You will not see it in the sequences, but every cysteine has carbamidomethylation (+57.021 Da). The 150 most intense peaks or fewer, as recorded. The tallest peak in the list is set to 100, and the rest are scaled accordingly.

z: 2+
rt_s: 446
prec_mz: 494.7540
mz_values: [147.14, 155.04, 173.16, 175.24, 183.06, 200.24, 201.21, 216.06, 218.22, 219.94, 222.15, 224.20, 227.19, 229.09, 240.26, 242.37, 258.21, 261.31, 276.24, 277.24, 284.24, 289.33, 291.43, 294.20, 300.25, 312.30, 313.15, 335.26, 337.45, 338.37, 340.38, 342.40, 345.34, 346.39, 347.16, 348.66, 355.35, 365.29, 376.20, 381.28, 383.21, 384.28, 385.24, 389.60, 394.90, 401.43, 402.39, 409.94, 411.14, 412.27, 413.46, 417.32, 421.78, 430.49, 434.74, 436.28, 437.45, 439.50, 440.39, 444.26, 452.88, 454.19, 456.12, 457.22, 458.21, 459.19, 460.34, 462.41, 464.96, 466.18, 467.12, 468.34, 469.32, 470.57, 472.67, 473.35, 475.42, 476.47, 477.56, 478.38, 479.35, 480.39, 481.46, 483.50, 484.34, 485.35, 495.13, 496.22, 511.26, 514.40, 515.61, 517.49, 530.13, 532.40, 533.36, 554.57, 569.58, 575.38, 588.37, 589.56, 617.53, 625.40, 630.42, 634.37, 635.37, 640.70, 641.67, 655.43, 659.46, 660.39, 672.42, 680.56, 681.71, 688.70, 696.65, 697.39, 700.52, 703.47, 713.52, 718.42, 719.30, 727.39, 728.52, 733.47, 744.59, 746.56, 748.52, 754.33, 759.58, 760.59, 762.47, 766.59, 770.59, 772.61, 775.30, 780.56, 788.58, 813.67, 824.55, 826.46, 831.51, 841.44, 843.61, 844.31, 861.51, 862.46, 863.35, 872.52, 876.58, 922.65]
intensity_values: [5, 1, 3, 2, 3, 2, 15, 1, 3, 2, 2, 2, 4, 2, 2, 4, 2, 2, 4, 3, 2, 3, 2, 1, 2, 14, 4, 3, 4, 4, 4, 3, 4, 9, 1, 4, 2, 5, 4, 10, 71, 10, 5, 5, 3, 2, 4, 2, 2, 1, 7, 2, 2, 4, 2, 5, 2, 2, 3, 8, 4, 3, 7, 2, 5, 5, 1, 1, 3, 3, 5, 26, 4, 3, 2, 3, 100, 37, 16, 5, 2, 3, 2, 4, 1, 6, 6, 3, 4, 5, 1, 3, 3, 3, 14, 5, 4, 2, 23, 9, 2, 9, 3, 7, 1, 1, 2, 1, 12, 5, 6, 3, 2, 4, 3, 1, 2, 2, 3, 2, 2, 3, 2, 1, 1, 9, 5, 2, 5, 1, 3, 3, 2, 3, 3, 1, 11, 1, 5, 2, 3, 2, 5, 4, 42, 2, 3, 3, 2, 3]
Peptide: EAEAIEQAK (prob. 0.99)
Modifications: none
Calculated monoisotopic mass: 987.4873 Da
Precursor error: +6.2 ppm
Share of listed intensity explained: 40%
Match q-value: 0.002
Precursor neutral mass: 987.493 Da
Residues the ladder does not order: E1-A2, A8-K9
Labelled peaks:
b2 201.21
y2 218.22
b3-H2O 312.30
y3 346.39
b4-H2O 383.21
b4-H2O M+1 384.28
y4 475.42
y4 M+1 476.47
b5 514.40
y5 588.37
y5 M+1 589.56
b6-H2O 625.40
y6 659.46
y6 M+1 660.39
y7 788.58
b8-H2O 824.55

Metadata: Sample: Bombyx mori. Recorded for this sample: strain: BmN4; material: cell lysate; extract: anti-Ago3 immunoprecipitate. Digested with trypsin. Precursors were fragmented using CID; instrument: LTQ Orbitrap Velos. MS2 resolution: low (0.5 m/z tolerance).